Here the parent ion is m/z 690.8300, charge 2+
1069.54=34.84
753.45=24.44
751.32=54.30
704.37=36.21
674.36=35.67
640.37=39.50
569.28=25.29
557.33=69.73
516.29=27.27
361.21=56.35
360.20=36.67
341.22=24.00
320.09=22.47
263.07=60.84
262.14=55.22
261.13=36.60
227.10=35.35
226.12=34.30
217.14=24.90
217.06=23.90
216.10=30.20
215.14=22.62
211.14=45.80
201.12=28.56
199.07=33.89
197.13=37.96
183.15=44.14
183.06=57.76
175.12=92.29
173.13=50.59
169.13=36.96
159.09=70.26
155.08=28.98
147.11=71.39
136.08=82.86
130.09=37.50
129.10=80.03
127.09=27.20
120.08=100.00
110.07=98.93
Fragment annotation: 120.08 imm(F), 129.10 y(1)-H2O, 130.09 y(1)-NH3, 147.11 y(1), 199.07 b(2)-CH4SO, 262.14 y(2), 263.07 b(2), 320.09 b(3), 361.21 y(3), 557.33 y(5), 640.37 y(6)-CH4SO, 704.37 y(6), 753.45 y(7)-CH4SO
Putative peptide: M[Oxidation]DGPFIM[Oxidation]PVVDK
Confidence in the match: high
Not ruled out: none
Molecular formula: C61H97N13O19S2
Theoretical neutral mass: 1379.6465 Da
Error: -0.8 ppm
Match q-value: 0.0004
Neutral mass: 1379.645 Da

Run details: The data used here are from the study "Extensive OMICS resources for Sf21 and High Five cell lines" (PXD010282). The study covers Spodoptera frugiperda and Trichoplusia ni. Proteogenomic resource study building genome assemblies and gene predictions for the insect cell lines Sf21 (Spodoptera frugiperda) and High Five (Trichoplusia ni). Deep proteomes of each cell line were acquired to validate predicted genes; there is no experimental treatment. Conditions of this sample: strain: Sf21; material: cells; extract: tryptic peptides, high pH reversed-phase prefractionated; method: MaxQuant Andromeda peak list, HCD FTMS. Cleaved with trypsin. These are deconvoluted peaks, so an ion of higher charge, the precursor included, can appear at its 1+ m/z.